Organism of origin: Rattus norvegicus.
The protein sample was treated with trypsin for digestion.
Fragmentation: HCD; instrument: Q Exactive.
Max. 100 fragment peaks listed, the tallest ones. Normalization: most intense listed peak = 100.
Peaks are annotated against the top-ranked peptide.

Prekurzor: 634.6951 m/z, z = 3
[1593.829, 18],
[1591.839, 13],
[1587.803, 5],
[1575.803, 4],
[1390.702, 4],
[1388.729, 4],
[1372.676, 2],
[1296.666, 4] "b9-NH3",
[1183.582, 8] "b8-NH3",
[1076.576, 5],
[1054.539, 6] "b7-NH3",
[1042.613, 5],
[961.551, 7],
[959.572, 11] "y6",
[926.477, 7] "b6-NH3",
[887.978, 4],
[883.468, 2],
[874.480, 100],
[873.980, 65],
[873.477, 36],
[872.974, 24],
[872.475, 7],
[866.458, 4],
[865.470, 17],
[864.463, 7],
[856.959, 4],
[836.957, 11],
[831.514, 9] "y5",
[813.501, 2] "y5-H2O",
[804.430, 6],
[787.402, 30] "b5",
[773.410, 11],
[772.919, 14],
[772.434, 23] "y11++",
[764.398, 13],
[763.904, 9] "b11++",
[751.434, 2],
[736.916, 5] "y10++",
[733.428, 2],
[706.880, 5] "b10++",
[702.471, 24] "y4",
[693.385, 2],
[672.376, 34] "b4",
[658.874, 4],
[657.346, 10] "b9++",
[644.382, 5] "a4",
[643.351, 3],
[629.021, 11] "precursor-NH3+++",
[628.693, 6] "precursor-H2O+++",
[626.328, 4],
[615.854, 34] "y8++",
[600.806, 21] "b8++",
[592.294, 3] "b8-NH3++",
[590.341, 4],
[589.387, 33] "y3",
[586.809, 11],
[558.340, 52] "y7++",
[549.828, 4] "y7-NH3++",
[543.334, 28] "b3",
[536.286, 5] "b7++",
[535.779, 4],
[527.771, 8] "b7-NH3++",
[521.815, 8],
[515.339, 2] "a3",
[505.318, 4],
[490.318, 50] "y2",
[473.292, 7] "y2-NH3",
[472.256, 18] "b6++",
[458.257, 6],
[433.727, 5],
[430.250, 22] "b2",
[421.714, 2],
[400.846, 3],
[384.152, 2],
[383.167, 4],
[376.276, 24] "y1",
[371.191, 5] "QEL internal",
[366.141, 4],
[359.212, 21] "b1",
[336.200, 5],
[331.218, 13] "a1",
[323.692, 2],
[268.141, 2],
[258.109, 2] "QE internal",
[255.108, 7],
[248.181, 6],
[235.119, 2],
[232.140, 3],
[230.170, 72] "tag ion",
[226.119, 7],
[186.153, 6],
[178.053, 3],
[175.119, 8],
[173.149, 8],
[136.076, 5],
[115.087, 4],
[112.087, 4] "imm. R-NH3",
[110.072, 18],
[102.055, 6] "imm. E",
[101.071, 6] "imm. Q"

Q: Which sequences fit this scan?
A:
* [+229.1629]-EALEDRQELVNK[+229.1629] (99%)

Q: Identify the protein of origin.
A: Caspase recruitment domain-containing protein 11 (Card11, A0A8I5ZNJ6), residues 311 to 322 (other genes whose proteins hold it: 1).

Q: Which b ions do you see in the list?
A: b1, b2, b3, b4, b5, b6, b7, b8, b9, b10 and b11.

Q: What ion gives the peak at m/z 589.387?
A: At m/z 589.387 the ion is y3, which denotes the last 3 residues (VNK), charge 1+.